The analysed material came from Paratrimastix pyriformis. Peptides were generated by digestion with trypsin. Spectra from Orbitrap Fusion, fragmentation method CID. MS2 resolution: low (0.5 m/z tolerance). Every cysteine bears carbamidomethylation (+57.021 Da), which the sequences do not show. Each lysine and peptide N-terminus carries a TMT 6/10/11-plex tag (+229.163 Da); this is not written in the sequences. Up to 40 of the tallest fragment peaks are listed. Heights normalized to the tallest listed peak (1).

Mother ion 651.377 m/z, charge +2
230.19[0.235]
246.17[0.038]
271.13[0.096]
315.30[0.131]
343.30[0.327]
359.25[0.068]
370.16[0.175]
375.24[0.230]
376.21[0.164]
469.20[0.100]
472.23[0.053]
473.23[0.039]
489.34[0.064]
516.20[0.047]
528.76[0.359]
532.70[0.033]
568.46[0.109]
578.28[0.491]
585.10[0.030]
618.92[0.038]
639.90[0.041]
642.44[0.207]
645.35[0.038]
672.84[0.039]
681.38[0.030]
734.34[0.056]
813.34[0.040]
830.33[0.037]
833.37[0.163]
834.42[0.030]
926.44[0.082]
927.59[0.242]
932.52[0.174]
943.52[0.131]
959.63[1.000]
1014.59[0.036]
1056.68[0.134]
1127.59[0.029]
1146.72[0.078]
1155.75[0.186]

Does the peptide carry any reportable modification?
None.

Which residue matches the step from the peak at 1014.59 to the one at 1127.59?
Gap: 113.00 | Match: leucine or isoleucine (L/I) | Residue mass: 113.08

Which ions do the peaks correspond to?
y8 = 959.63, b1 = 343.30, b6 = 927.59, y3 = 375.24, precursor-H2O 2+ = 642.44, a1 = 315.30, b3 = 568.46, y2-NH3 = 271.13, y6 = 734.34, y4-H2O = 472.23, b7 = 1014.59, b4 = 681.38, b8 = 1127.59

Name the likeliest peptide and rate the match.
1) IPQIMDSLR | 99%

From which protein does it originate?
Aldehyde dehydrogenase (PAPYR_6856, A0ABQ8UEA7), residues 123 to 131.

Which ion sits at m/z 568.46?
Ion b3 is the peak at m/z 568.46: the first 3 residues (IPQ), charge 1+.

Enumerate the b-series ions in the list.
b1, b3, b4, b6, b7 and b8.

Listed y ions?
y3, y6 and y8.